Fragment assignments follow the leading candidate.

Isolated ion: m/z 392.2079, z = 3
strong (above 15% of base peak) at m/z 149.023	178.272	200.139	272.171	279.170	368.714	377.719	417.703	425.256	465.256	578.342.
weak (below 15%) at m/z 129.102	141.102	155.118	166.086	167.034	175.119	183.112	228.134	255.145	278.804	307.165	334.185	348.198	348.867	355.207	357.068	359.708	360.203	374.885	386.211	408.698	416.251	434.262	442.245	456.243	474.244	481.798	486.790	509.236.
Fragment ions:
175.119: y1+ +R
272.171: y2+ +P
417.703: y6++
278.804: y6+++
474.244: y7++ +L
228.134: b2+ +NI
255.145: y2-NH3+
355.207: y3-H3PO4+
368.714: y6-H3PO4++
408.698: y6-H2O++
425.256: y7-H3PO4++
481.798: y8-H3PO4++
200.139: a2+
Possible identities:
1. NILPQRT[Phospho]PR (confident, 99%)
Modifications: phosphorylation on T7 | Monoisotopic mass: 1173.6020 Da | Matched intensity: 54% | Bonds covered: 4 of 8 | Precursor neutral mass: 1173.602 Da | Residues the ladder does not order: N1-I2, P4-T7

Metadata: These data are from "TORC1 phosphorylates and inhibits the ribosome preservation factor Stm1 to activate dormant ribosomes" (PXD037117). Species in the dataset: Saccharomyces cerevisiae and Homo sapiens. Experimental condition: extract: phosphopeptides (Fe(III)-IMAC enrichment). Source instrument: Orbitrap Fusion Lumos.